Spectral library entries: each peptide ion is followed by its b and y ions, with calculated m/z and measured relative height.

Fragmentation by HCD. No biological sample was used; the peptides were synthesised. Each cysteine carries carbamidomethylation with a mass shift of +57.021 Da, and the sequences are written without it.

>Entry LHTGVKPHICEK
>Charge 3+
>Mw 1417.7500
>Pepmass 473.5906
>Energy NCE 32
147.113  12.0 = y1;
251.150  100.0 = b2;
276.155  6.0 = y2;
343.668  6.0 = y5^2;
352.198  7.0 = b3;
367.221  2.0 = b7^2;
392.195  27.0 = y6^2;
409.219  2.0 = b4;
435.751  2.0 = b8^2;
436.186  12.0 = y3;
456.242  14.0 = y7^2;
505.776  3.0 = y8^2;
508.288  2.0 = b5;
534.287  16.0 = y9^2;
549.270  19.0 = y4;
584.811  65.0 = y10^2;
636.830  2.0 = b11^2;
653.340  4.0 = y11^2;
686.329  11.0 = y5;
733.436  4.0 = b7;
783.382  45.0 = y6;
911.477  5.0 = y7;
1067.567  1.0 = y9
END

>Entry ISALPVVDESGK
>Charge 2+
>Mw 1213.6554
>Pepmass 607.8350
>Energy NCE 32
201.123  9.0 = b2;
272.160  37.0 = b3;
291.166  4.0 = y3;
385.245  4.0 = b4;
415.716  17.0 = y8^2;
420.209  7.0 = y4;
472.258  2.0 = y9^2;
535.236  9.0 = y5;
634.304  13.0 = y6;
733.373  5.0 = y7;
830.425  100.0 = y8;
943.509  6.0 = y9;
1014.547  9.0 = y10;
1101.579  9.0 = y11
END

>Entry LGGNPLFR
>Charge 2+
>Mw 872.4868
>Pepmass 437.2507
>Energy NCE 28
171.113  19.0 = b2;
175.119  8.0 = y1;
228.134  8.0 = b3;
266.666  20.0 = y4^2;
322.187  8.0 = y2;
323.687  2.0 = y5^2;
342.177  11.0 = b4;
435.271  6.0 = y3;
532.324  79.0 = y4;
646.367  7.0 = y5;
703.389  36.0 = y6;
760.410  100.0 = y7
END

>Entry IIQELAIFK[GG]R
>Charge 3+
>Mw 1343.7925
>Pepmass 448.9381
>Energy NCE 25
175.119  6.0 = y1;
227.175  16.0 = b2;
282.666  10.0 = y3^2;
339.208  15.0 = y4^2;
355.234  6.0 = b3;
374.727  3.0 = y5^2;
417.257  20.0 = y2;
431.269  3.0 = y6^2;
484.277  21.0 = b4;
559.819  17.0 = y8^2;
564.325  100.0 = y3;
597.361  14.0 = b5;
616.362  12.0 = y9^2;
668.398  22.0 = b6;
677.409  41.0 = y4;
748.446  27.0 = y5;
781.482  2.0 = b7;
861.531  14.0 = y6;
990.573  9.0 = y7
END

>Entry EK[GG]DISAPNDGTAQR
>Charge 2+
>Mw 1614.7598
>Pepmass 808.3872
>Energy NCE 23
175.119  4.0 = y1;
303.178  3.0 = y2;
372.188  15.0 = b2;
374.215  5.0 = y3;
475.262  2.0 = y4;
487.215  9.0 = b3;
532.284  17.0 = y5;
600.299  15.0 = b4;
647.311  4.0 = y6;
687.331  8.0 = b5;
743.866  4.0 = y13^2;
758.368  32.0 = b6;
761.354  1.0 = y7;
858.406  100.0 = y8;
929.444  34.0 = y9;
1016.476  58.0 = y10;
1084.491  8.0 = b9;
1129.560  14.0 = y11;
1242.560  2.0 = b11;
1244.587  23.0 = y12
END

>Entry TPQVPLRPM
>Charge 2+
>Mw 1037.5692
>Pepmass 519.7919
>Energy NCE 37
150.058  5.0 = y1;
199.108  6.0 = b2;
247.111  5.0 = y2;
307.178  6.0 = y5^2;
327.166  9.0 = b3;
403.212  3.0 = y3;
426.235  4.0 = b4;
469.268  4.0 = y8^2;
516.296  4.0 = y4;
613.349  100.0 = y5;
712.417  28.0 = y6;
840.476  20.0 = y7;
937.529  2.0 = y8
END